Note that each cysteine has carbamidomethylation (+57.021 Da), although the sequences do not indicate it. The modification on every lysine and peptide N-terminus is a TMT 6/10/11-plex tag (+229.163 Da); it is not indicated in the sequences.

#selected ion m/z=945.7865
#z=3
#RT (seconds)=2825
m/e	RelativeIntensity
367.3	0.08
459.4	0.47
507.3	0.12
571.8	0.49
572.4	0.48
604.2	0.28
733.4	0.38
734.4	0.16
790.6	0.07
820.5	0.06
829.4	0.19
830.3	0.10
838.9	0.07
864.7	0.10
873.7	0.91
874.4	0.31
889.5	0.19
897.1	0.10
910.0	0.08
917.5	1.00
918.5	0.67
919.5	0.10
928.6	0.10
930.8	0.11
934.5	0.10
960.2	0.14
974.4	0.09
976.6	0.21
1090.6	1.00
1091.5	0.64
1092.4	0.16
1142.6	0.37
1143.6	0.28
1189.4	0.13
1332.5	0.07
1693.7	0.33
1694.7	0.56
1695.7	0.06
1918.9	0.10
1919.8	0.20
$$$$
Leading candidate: TQPSM[+15.9949]VSNPGSCSDPQPSPEMK
Confidence in the match: 90%
Mods: oxidation on M5
Elemental formula: C111[13C]8H193N29[15N]2O42S3
Intensity explained: 73%
Backbone bonds with an ion: 10 of 21
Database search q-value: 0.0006
Organism: Homo sapiens
Peak labels: 367.3: y4(2+), 459.4: b2 or y6(2+), 507.3: y2, 571.8: y8(2+), 733.4: y4, 734.4: y4+i, 790.6: b5, 820.5: y5, 864.7: y14-H2O(2+), 873.7: y14(2+), 889.5: b6, 917.5: y6, 918.5: y6+i, 930.8: y15(2+), 960.2: b16(2+), 974.4: y16(2+), 976.6: b7, 1090.6: b8, 1091.5: b8+i, 1142.6: y8, 1143.6: y8+i, 1189.4: y20(2+), 1693.7: b14, 1918.9: b16

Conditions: Material from Homo sapiens was analysed. Experimental condition: run type: fraction series; strain: Jurkat; material: cells; health: T-cell acute lymphoblastic leukemia cell line; time: 4 hours; tmt channels: vehicle (DMSO) x3, ALV1 1 µM, ALV2 1 µM; fraction: 7. The protease here was trypsin. Fragmentation by CID; spectra measured on Orbitrap Fusion Lumos. Fragment masses are of low resolution, good to about 0.5 m/z.